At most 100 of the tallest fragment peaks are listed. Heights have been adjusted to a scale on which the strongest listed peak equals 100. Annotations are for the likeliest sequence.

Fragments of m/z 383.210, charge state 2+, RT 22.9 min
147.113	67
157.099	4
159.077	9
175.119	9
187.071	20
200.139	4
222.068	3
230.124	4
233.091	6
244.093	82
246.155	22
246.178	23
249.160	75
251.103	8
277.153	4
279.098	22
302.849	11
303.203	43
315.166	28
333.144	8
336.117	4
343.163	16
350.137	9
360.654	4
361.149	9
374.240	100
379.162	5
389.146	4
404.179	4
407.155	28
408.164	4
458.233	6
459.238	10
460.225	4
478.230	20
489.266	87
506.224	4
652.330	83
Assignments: y1 +K = 147.11, y2 +V = 246.18, y3 +G = 303.20, y4 +A = 374.24, y5 +D = 489.27, y6 +Y = 652.33, b2 +LY = 277.15, a2 = 249.16, int GV = 157.10, int DA-CO = 159.08, int DA = 187.07, int DAG = 244.09, int YD-CO = 251.10, int YD = 279.10, int DAGV = 343.16, int YDA = 350.14, int YDAG = 407.16
Best match: LYDAGVK
Probability: 99%
Modifications: none | Molecular formula: C35H56N8O11 | Calculated monoisotopic mass: 764.4069 Da | Intensity explained: 80% | Bonds covered: 6 of 6 | Neutral mass: 764.405 Da | Order not shown by the fragments: none

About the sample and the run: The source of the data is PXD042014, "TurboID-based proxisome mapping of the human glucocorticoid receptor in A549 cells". Sampled organism(s): Homo sapiens. Experimental condition: strain: A549; material: cells; extract: streptavidin pull-down of biotinylated proteins. The protease here was trypsin. Run on Q Exactive HF, fragmented with HCD.